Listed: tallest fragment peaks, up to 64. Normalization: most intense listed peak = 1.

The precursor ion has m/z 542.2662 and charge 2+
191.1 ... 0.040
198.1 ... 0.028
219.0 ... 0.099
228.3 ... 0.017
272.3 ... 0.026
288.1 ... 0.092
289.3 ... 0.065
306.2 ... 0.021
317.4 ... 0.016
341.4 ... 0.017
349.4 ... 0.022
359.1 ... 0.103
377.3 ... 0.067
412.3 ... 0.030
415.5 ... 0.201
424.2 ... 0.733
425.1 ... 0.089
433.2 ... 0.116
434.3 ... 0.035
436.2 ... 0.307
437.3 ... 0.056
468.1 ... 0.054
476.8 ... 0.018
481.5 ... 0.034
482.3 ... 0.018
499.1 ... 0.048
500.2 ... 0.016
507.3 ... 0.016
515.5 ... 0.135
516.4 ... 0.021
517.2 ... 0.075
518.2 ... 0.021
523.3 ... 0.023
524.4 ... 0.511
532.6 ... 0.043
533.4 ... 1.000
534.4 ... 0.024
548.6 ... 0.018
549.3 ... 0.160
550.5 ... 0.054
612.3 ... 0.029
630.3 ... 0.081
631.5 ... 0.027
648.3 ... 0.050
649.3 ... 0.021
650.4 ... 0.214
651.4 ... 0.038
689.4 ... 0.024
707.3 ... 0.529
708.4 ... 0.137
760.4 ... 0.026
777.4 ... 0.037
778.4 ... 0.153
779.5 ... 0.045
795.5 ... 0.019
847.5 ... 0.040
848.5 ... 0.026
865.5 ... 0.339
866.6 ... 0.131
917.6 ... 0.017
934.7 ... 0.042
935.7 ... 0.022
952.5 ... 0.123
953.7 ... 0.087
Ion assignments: a(2) 191.1, b(2) 219.0, b(3)-H2O 288.1, b(3) 306.2, b(4)-H2O 359.1, b(4) 377.3, y(8)-H2O++ 424.2, y(8)++ 433.2, y(3) 436.2, y(3) iso1 437.3, b(6)-H2O 517.2, b(6)-H2O iso1 518.2, prec-H2O++ 533.4, y(4) 549.3, y(4) iso1 550.5, b(7)-H2O 630.3, b(7)-H2O iso1 631.5, b(7) 648.3, b(7) iso1 649.3, y(5) 650.4, y(5) iso1 651.4, y(6)-H2O 689.4, y(6) 707.3, y(6) iso1 708.4, y(7)-H2O 760.4, b(8)-H2O 777.4, y(7) 778.4, y(7) iso1 779.5, y(8)-H2O 847.5, y(8) 865.5, y(8) iso1 866.6, y(9) 952.5, y(9) iso1 953.7
Putative peptide: MSSAGTLFNR
How sure: 0.99
Also possible: -
PTMs: none; Formula: C45H74N14O15S; Theoretical neutral mass: 1082.5179 Da; Backbone bonds with an ion: 7 of 9; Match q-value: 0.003; Neutral mass: 1082.518 Da

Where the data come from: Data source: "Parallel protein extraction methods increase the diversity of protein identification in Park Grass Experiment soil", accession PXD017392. Sample details: organism: uncultivated soil bacteria; material: soil (bacterial protein); setting: grassland soil, untreated control area, 5-10 cm depth. Proteolytic enzyme: trypsin. The spectra were recorded on LTQ Orbitrap. MS2 resolution: low (0.5 m/z tolerance).